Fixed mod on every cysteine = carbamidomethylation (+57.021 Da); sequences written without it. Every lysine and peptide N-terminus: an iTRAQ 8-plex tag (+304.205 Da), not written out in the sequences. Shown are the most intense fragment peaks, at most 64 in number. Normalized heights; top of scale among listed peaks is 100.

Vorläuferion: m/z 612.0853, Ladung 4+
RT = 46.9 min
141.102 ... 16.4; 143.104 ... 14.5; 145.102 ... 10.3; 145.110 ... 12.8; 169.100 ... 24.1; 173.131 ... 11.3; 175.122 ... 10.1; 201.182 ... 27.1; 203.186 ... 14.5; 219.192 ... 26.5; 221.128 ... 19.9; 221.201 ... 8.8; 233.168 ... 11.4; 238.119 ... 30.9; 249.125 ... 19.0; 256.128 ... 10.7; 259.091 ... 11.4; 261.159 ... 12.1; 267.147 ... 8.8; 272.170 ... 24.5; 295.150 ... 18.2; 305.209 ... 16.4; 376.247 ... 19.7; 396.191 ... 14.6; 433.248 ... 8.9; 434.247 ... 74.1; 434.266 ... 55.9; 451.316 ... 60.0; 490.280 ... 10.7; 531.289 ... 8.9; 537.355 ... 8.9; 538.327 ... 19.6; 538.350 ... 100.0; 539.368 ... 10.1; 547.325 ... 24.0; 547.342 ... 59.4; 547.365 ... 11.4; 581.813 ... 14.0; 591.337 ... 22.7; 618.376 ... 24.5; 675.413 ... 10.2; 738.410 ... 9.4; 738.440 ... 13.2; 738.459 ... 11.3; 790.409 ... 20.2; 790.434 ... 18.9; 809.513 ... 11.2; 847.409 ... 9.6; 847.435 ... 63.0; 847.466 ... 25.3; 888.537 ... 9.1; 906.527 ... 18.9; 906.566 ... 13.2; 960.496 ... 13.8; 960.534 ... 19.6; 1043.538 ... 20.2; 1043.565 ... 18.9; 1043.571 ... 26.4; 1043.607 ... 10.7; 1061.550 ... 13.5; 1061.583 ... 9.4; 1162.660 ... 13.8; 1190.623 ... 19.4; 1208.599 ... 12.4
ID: EIAGDGLTFFIAPASISK (confidence 99%)
Mods: only the fixed ones; Molecular formula: C99[13C]14H181N25[15N]2O32; Precursor error: -26.8 ppm; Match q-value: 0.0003; Organism: Arachis hypogaea; Neutral mass: 2444.312 Da
Marked peaks: int PAS-H2O = 238.119 | int PAS = 256.128 | int TFF = 396.191 | b1+ = 434.247 | y1+ = 451.316 | y2+ = 538.350 | b2+ = 547.342 | b3+ = 618.376 | y4+ = 738.459 | b5+ = 790.434 | y5+ = 809.513 | b6+ = 847.435 | y6-H2O+ = 888.537 | y6+ = 906.566 | b7+ = 960.534 | b8-H2O+ = 1043.565 | b8+ = 1061.583 | b9-H2O+ = 1190.623

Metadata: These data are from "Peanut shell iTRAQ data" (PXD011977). The sample material stems from Arachis hypogaea. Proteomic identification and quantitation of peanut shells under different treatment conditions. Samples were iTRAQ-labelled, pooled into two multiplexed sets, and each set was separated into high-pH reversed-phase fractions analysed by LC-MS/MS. The sample: run type: fraction series; material: shell; extract: high-pH reversed-phase peptide fraction; itraq channels: mixed treatment conditions. Protein digestion was performed with trypsin. Instrument of acquisition: TripleTOF 5600.